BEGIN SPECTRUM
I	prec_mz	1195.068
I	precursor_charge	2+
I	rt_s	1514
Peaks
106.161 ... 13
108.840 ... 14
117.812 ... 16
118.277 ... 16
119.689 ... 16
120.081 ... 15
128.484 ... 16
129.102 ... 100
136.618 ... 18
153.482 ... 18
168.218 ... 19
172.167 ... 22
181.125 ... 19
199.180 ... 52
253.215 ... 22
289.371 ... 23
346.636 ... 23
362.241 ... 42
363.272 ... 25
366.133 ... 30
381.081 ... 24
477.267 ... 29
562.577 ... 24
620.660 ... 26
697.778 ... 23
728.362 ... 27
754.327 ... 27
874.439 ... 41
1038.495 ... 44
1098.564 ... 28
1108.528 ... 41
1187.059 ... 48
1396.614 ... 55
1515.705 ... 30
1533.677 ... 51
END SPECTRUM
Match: IIGDNTNKHC[+57.0215]QAYFSYDSKK (confidence 90%)
Calculated mass: 2388.1168 Da
Bond coverage: 7 of 19
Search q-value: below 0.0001
Measured neutral mass: 2388.121 Da
Fragment matches:
- imm(F), 120.081
- y1-H2O, 129.102
- a2, 199.180
- y3, 362.241
- internal SYD, 366.133
- y4, 477.267
- b7, 728.362
- y7, 874.439
- y9, 1108.528
- y11, 1396.614
- b13, 1515.705
- y12, 1533.677

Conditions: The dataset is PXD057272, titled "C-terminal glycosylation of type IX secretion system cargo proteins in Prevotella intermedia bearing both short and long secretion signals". The sample analysed here came from Prevotella intermedia ATCC 25611 = DSM 20706. Conditions of this sample: strain: ATCC 25611; medium: brain-heart infusion and tryptic soy broth with hemin, vitamin K and cysteine; time: 24 h growth. Peptides were generated by digestion with trypsin. Spectrometer: Orbitrap Fusion Lumos.